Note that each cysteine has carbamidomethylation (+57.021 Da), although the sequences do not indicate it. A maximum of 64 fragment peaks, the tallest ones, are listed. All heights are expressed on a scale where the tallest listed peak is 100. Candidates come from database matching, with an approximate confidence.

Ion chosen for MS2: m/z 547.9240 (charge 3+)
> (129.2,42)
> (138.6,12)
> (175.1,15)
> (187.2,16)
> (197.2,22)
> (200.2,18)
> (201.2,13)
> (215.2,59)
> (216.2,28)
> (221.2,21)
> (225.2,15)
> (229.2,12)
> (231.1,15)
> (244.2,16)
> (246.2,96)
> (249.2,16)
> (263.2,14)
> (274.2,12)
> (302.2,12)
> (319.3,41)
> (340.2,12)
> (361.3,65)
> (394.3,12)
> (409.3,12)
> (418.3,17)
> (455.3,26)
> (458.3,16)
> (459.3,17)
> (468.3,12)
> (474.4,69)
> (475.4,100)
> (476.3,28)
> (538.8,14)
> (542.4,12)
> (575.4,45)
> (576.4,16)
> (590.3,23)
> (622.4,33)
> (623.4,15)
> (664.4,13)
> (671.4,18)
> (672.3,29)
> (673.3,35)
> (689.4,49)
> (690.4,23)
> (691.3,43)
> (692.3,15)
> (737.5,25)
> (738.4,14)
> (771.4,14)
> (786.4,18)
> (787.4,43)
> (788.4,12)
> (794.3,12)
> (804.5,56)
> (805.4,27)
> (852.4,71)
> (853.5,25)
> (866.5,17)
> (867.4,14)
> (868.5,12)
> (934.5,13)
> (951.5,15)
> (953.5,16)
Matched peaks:
175.1: y1
229.2: y2-NH3
246.2: y2
361.3: y3
459.3: b5
474.4: y4
575.4: y5
576.4: y5 M+1
590.3: b6
671.4: y6-H2O
672.3: y6-NH3
673.3: b7-H2O
689.4: y6
690.4: y6 M+1
691.3: b7
692.3: b7 M+1
804.5: y7
805.4: y7 M+1
934.5: y8-NH3
951.5: y8
953.5: b9
Putative peptide: SKDGAMTFDNTIDAR - firm
Modified residues: none; Elemental formula: C67H108N20O26S; Theoretical neutral mass: 1640.7464 Da; Mass error: +2.3 ppm; Intensity explained: 42%; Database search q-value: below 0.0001; Protein's organism: Nitrosopumilus maritimus; Observed mass: 1640.750 Da

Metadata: The biological source of the sample is Nitrosopumilus maritimus SCM1. Cleaved with trypsin. Measured on Orbitrap Fusion. Fragment masses are of low resolution, good to about 0.5 m/z.